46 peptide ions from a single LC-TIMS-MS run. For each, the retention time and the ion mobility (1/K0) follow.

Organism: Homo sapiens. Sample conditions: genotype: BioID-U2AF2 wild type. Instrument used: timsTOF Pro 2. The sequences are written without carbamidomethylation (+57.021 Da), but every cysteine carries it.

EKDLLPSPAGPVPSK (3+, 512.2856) RT 53.7 min; 1/K0 = 0.765
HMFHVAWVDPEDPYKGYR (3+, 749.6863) RT 64.2 min; 1/K0 = 0.992
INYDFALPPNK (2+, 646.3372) RT 66.3 min; 1/K0 = 0.957
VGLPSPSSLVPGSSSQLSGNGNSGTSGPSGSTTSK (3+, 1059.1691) RT 75.8 min; 1/K0 = 1.067
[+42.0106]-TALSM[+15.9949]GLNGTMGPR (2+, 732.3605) RT 48.4 min; 1/K0 = 1.025
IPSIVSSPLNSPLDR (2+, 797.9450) RT 76.3 min; 1/K0 = 1.093
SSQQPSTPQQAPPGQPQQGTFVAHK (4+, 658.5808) RT 40.8 min; 1/K0 = 0.959
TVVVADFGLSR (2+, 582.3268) RT 67.1 min; 1/K0 = 0.927
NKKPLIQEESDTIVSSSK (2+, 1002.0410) RT 43.0 min; 1/K0 = 1.215
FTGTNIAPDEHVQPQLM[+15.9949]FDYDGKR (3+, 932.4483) RT 65.5 min; 1/K0 = 1.075
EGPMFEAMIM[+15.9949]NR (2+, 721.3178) RT 69.7 min; 1/K0 = 1.010
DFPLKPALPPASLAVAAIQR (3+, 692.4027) RT 90.8 min; 1/K0 = 1.051
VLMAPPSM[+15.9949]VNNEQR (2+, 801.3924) RT 48.6 min; 1/K0 = 1.037
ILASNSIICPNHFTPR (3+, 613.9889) RT 61.5 min; 1/K0 = 0.922
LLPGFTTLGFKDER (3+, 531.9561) RT 74.0 min; 1/K0 = 0.858
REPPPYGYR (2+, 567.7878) RT 31.0 min; 1/K0 = 0.945
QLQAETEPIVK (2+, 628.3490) RT 45.7 min; 1/K0 = 0.961
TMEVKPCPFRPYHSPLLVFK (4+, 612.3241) RT 68.6 min; 1/K0 = 0.972
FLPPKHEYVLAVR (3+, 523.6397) RT 51.6 min; 1/K0 = 0.918
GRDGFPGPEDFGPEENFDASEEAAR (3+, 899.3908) RT 71.3 min; 1/K0 = 0.978
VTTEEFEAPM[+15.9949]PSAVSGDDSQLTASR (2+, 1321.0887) RT 65.4 min; 1/K0 = 1.323
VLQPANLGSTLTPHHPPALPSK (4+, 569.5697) RT 61.1 min; 1/K0 = 0.931
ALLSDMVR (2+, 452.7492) RT 58.5 min; 1/K0 = 0.845
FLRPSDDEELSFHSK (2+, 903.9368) RT 52.0 min; 1/K0 = 1.128
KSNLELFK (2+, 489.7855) RT 42.6 min; 1/K0 = 0.878
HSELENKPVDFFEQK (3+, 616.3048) RT 55.3 min; 1/K0 = 0.907
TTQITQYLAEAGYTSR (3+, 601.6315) RT 71.6 min; 1/K0 = 0.900
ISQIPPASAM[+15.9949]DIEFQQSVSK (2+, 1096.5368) RT 66.4 min; 1/K0 = 1.252
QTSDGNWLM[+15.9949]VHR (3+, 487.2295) RT 45.6 min; 1/K0 = 0.804
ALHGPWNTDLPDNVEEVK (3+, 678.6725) RT 68.7 min; 1/K0 = 0.916
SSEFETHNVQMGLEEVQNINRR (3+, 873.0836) RT 64.1 min; 1/K0 = 1.105
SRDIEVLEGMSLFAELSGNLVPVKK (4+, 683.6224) RT 101.2 min; 1/K0 = 0.957
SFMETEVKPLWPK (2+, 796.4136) RT 70.1 min; 1/K0 = 1.112
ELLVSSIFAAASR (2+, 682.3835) RT 88.6 min; 1/K0 = 0.991
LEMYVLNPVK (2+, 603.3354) RT 70.6 min; 1/K0 = 0.940
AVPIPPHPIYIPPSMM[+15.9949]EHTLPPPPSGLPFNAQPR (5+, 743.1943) RT 86.2 min; 1/K0 = 1.085
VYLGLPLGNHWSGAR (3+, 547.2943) RT 72.1 min; 1/K0 = 0.896
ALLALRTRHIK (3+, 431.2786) RT 65.7 min; 1/K0 = 0.836
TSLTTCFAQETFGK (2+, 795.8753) RT 67.2 min; 1/K0 = 1.071
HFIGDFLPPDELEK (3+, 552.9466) RT 76.6 min; 1/K0 = 0.921
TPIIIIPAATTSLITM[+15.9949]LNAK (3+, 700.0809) RT 101.1 min; 1/K0 = 1.051
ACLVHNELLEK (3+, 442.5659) RT 46.3 min; 1/K0 = 0.794
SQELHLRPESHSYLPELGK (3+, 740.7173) RT 55.6 min; 1/K0 = 1.012
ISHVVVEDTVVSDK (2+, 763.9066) RT 45.8 min; 1/K0 = 1.067
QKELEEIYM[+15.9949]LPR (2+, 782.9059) RT 59.8 min; 1/K0 = 1.108
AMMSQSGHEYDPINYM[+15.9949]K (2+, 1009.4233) RT 50.6 min; 1/K0 = 1.234